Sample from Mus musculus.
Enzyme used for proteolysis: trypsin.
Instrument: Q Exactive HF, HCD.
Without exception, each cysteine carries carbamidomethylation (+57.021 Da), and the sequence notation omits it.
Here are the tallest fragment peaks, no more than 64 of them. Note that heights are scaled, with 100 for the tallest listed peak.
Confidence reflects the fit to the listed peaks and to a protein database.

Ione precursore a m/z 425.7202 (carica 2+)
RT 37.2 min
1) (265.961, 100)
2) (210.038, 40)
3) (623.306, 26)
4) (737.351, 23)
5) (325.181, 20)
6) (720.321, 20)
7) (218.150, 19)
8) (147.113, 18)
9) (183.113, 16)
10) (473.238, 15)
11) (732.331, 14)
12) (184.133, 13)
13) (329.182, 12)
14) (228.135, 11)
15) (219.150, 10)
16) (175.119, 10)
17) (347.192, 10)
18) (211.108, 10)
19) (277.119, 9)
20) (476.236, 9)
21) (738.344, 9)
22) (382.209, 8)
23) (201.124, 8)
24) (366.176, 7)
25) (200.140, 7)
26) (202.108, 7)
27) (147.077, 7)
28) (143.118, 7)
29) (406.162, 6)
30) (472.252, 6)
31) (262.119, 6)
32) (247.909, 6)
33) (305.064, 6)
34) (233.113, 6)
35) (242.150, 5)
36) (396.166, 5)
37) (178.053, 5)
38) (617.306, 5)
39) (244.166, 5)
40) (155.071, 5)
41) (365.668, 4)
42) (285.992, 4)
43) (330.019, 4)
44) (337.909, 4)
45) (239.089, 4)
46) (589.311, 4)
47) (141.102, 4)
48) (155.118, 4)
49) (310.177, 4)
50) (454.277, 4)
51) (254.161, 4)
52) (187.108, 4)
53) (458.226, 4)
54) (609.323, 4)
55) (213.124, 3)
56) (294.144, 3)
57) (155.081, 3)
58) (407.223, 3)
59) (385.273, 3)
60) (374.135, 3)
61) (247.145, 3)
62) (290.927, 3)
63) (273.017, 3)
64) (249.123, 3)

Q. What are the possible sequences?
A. LNFEEAK, very high, 99%

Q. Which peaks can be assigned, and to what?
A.
  147.113 y1
  200.140 a2
  201.124 y2-NH3
  211.108 b2-NH3
  218.150 y2
  228.135 b2
  329.182 y3-H2O
  347.192 y3
  406.162 int. FEE
  458.226 y4-H2O
  476.236 y4
  623.306 y5
  720.321 y6-NH3
  737.351 y6